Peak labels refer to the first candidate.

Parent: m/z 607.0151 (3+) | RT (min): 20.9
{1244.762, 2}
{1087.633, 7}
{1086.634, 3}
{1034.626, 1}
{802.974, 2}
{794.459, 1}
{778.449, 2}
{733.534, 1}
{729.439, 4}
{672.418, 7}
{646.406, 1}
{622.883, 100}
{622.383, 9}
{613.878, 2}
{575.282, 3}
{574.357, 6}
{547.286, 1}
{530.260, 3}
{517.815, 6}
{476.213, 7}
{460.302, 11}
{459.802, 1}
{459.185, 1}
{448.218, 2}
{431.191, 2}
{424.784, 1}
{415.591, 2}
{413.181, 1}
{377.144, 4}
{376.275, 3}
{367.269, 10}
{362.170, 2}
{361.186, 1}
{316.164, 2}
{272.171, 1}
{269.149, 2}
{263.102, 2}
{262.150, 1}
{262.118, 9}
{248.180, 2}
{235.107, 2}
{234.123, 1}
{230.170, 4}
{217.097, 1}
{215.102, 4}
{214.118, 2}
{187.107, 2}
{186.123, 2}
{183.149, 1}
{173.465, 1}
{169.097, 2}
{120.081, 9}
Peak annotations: 376.28 y1+, 733.53 y2+, 367.27 y2++, 424.78 y3++, 460.30 y4++, 1034.63 y5+, 517.82 y5++, 574.36 y6++, 1244.76 y7+, 622.88 y7++, 672.42 y8++, 729.44 y9++, 802.97 y10++, 215.10 b2+, 362.17 b3+, 476.21 b4+, 575.28 b5+, 613.88 y7-H2O++, 794.46 y10-NH3++, 459.19 b4-NH3+, 187.11 a2+, 448.22 a4+, 547.29 a5+, 186.12 int(NV-CO), 214.12 int(NV), 234.12 int(FN-CO), 235.11 int(DF-CO), 262.12 int(FN), 263.10 int(DF), 361.19 int(FNV), 377.14 int(DFN), 120.08 immonium F, 230.17 intact tag
First choice: VDFNVPLDADK[TMT6plex]K[TMT6plex] (high)
Precursor error: -3.2 ppm
Explained intensity: 83%
Protein's organism: Chaetomium thermophilum
Measured neutral mass: 1818.023 Da
Order not shown by the fragments: V1-D2

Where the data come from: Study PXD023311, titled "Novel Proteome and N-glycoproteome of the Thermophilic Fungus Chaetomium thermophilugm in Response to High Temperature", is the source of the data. The material is from Thermochaetoides thermophila. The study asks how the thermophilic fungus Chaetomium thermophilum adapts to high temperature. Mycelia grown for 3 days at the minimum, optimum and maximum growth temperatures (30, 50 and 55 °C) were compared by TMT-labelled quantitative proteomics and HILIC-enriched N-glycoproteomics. Peptides were produced with trypsin as the protease. How were the spectra acquired? On Q Exactive Plus, using HCD.